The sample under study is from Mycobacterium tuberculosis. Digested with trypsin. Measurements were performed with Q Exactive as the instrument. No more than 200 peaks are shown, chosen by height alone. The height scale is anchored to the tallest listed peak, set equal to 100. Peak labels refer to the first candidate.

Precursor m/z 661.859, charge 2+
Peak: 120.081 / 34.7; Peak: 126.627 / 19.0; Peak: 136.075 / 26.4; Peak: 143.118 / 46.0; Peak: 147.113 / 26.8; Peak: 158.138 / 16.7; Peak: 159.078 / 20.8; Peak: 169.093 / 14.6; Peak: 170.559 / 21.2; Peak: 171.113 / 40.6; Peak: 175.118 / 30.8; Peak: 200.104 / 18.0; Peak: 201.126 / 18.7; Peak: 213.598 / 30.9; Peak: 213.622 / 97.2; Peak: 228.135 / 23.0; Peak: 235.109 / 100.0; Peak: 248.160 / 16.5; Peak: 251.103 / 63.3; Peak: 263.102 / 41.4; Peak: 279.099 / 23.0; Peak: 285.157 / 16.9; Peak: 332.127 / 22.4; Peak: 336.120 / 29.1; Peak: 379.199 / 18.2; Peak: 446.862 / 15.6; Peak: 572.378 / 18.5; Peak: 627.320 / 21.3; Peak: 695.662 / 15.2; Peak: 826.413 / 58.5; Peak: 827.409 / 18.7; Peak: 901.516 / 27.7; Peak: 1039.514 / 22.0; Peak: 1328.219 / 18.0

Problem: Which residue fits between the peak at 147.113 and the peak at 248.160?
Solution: The distance between the peaks is 101.047, which fits the residue mass of threonine (T), 101.048.

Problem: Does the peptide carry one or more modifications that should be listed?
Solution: No, nothing to report.

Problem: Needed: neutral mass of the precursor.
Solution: Subtract 1.00728 from the m/z and multiply the result by 2: 1321.703 Da.

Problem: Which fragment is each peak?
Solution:
ion	m/z
y7	826.413
a2	143.118
b2	171.113
imm F	120.081
y1	147.113
y9	1039.514
y5	627.320
y3	379.199
NVA internal	285.157
y2	248.160

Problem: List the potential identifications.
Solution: {"GLINVAQFTMTK": "99%"}

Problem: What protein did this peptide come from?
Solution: Mycolic acid methyltransferase MmaA1 (mmaA1, P9WPB1), residues 275 to 286.

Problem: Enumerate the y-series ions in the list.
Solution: y1, y2, y3, y5, y7 and y9.

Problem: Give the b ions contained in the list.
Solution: b2.